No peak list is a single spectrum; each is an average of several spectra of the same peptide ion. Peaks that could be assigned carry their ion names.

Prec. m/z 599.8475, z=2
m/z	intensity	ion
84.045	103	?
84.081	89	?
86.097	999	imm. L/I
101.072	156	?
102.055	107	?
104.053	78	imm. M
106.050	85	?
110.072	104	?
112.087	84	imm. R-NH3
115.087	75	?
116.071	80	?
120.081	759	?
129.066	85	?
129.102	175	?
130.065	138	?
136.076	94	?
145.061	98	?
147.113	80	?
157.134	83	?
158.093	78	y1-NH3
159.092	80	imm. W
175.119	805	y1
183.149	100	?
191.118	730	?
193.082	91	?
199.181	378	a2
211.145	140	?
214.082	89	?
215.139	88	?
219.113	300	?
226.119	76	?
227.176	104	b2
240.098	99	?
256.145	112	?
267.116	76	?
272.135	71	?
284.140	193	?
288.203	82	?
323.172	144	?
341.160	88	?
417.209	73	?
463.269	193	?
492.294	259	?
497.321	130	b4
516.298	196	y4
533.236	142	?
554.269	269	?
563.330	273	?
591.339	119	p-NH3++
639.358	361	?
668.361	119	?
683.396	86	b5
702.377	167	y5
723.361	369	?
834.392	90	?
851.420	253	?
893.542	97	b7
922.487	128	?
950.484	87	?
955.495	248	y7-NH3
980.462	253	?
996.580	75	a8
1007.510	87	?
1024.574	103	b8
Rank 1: LINRWPLMR (confidence 0.99)
Modifications: none; Molecular formula: C55H91N17O11S; Stretches of unproven order: N3-R4, P6-L7

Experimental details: The biological material was derived from Escherichia coli. Fragmentation by HCD.